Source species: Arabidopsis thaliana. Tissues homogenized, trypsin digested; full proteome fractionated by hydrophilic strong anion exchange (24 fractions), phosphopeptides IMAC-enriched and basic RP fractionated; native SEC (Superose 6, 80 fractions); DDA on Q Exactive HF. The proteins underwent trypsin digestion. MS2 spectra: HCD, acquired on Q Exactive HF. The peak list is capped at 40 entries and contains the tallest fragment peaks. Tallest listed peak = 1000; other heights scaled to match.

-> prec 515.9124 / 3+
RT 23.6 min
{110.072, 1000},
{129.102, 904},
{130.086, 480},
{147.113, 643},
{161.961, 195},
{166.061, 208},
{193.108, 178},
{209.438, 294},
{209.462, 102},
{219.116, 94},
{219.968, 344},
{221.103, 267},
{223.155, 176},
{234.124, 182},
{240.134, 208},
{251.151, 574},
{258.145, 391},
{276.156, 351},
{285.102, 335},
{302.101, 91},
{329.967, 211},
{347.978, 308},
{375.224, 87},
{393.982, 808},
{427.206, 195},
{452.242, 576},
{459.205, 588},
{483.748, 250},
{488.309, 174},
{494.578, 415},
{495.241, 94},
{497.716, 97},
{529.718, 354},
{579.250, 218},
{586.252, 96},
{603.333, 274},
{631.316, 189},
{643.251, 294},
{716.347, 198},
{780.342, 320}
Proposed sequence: HM(ox)VGSDGDKDIVEK, probability 0.99
Explained intensity: 55%
Marked peaks:
110.07 immonium H
129.10 y(1)-H2O
147.11 y(1)
452.24 y(8)++
130.09 y(1)-NH3
494.58 prec-CH4SO+++
258.15 y(2)-H2O
529.72 b(10)++
276.16 y(2)
285.10 b(2)
643.25 b(6)
603.33 y(5)
221.10 b(4)++
579.25 b(6)-CH4SO
631.32 y(12)++
488.31 y(4)
586.25 b(11)++
375.22 y(3)